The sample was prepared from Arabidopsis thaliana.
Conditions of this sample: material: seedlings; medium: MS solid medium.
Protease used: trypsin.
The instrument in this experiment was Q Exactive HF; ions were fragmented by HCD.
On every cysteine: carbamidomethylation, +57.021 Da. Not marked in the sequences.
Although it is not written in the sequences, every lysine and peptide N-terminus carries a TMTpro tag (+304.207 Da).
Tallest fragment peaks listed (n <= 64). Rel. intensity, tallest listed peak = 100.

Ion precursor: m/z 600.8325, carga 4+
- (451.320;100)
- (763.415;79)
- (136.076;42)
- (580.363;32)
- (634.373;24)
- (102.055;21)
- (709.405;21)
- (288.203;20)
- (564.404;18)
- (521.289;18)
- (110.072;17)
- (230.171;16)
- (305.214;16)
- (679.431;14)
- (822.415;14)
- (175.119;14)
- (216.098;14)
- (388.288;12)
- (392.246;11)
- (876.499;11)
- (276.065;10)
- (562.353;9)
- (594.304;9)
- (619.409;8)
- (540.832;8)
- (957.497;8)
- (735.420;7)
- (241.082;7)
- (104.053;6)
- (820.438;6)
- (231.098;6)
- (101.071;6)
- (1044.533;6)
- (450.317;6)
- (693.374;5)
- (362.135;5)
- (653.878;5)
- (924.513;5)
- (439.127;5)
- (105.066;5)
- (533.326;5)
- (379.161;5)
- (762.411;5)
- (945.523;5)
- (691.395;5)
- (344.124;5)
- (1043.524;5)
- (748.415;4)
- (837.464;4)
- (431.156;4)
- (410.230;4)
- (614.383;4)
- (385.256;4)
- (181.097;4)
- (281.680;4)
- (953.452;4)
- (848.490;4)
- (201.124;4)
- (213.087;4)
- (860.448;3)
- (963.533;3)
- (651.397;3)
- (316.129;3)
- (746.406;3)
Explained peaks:
175.119 → y1
288.203 → y2
746.406 → y6
860.448 → y7
957.497 → y8
533.326 → b2
540.832 → b4^2
653.878 → b6^2
392.246 → a1
102.055 → Imm-E
110.072 → Imm-H
305.214 → tag ion
Suggested sequence: DIKDPEHPNTLEDLR, probability 0.99
PTMs: only the fixed ones | Monoisotopic mass: 2399.2942 Da | Precursor mass error: +2.8 ppm | Share of listed intensity explained: 18% | Backbone bonds with an ion: 8 of 14 | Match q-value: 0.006 | Taxon: Arabidopsis thaliana | Measured neutral mass: 2399.301 Da
Probable second peptide in the scan: SELEISQEEK, 3+, precursor 600.67. Ions: y1 451.320, b2 521.289, y2 580.363, b3 634.373, y3 709.405, b4 763.415, y4 837.464, b5 876.499, b6 963.533